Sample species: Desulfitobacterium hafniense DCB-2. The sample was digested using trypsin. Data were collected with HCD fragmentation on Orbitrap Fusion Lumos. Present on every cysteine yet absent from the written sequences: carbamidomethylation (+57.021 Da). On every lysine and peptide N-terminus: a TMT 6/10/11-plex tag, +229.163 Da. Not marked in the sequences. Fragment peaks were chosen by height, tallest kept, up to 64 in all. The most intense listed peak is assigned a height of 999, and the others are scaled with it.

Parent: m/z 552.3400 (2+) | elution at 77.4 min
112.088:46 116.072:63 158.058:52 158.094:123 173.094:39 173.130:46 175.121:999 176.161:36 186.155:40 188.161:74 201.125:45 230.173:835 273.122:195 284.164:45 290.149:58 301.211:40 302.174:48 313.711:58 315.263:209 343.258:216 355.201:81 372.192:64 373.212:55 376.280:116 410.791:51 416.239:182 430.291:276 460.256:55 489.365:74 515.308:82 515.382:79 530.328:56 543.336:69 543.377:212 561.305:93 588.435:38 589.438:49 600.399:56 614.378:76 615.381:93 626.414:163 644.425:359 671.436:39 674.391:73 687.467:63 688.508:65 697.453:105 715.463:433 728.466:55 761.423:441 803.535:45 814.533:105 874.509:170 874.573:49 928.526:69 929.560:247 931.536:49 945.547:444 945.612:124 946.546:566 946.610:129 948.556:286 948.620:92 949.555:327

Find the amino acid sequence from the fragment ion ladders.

A neutral mass of 1102.665 Da follows from the precursor at m/z 552.3400 with charge 2+.

y ions in order from the C-terminus, measured from water plus a proton (19.018):
y1 175.121: +156.103 = R
y2 290.149: +115.028 = D
y4 460.256: +170.107 = possibly A + V, or G + L/I
y5 561.305: +101.049 = T
y6 674.391: +113.086 = L/I
y7 761.423: +87.032 = S
Mass difference, last y ion to MH+: 342.25 = L/I with the terminal +229.16

From a start of one proton (1.007), the b ions read from the N-terminal end:
b1 343.258: +342.251 = L/I with the terminal +229.16
b2 430.291: +87.033 = S
b3 543.377: +113.086 = L/I
b4 644.425: +101.048 = T
b5 715.463: +71.038 = A
b6 814.533: +99.070 = V
b7 929.560: +115.027 = D
The whole peptide (MH+ - H2O) lies 156.10 above the last b ion, matching R

The peptide ISITAVDR is the match, with a theoretical mass of 1102.655 Da. These steps cannot tell L from I.

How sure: near certain, 99%
What each peak is: y1 175.121, y2 290.149, y4 460.256, y5 561.305, y6 674.391, y7 761.423, b1 343.258, b2 430.291, b3 543.377, b4 644.425, b5 715.463, b6 814.533, b7 929.560, y1-NH3 158.094, y2-NH3 273.122, y3-NH3 372.192, b4-H2O 626.414, b5-H2O 697.453, a1 315.263, a3 515.382, a5 687.467, precursor-H2O++ 543.336, int. TA 173.094, int. SI-CO 173.130, int. SI 201.125, int. SIT-H2O 284.164, int. SIT 302.174, int. SITA 373.212, immonium R-NH3 112.088, intact tag 230.173